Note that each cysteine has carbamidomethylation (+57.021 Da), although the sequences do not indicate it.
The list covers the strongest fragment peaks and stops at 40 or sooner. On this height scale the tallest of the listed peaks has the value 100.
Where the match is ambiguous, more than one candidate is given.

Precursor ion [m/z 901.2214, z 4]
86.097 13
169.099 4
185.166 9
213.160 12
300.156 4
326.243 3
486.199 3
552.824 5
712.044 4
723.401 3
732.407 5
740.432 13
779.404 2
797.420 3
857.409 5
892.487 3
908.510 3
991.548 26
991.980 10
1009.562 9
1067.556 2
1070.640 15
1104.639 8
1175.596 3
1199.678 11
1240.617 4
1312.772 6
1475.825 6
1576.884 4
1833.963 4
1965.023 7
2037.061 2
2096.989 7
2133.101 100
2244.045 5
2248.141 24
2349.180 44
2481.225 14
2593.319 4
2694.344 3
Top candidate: VILVNSNPATIMTDPAMADATYIEPIKWQTVAK, probability 99%
Mods: none
Calculated monoisotopic mass: 3600.8572 Da
Precursor error: -0.2 ppm
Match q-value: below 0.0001
Neutral mass: 3600.856 Da
Peak assignments:
732.41	y(6)
1070.64	y(9)
1199.68	y(10)
1312.77	y(11)
1475.83	y(12)
1576.88	y(13)
1833.96	y(16)
1965.02	y(17)
2133.10	y(19)
2248.14	y(20)
2349.18	y(21)
1240.62	y(22)²⁺
2593.32	y(23)
2694.34	y(24)
213.16	b(2)
326.24	b(3)
740.43	b(7)
908.51	b(9)
1009.56	b(10)
723.40	b(7)-NH3
991.55	b(10)-H2O
1104.64	b(11)-H2O
185.17	a(2)
169.10	PA internal
486.20	PAMAD internal
86.10	imm(L/I)

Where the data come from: The sample originates from Pseudomonas fluorescens. Experimental condition: material: cells; medium: BHI broth; time: 24 h growth; extract: whole-cell lysate, tryptic digest. The sample was digested using trypsin. Instrument for these spectra: TripleTOF 6600.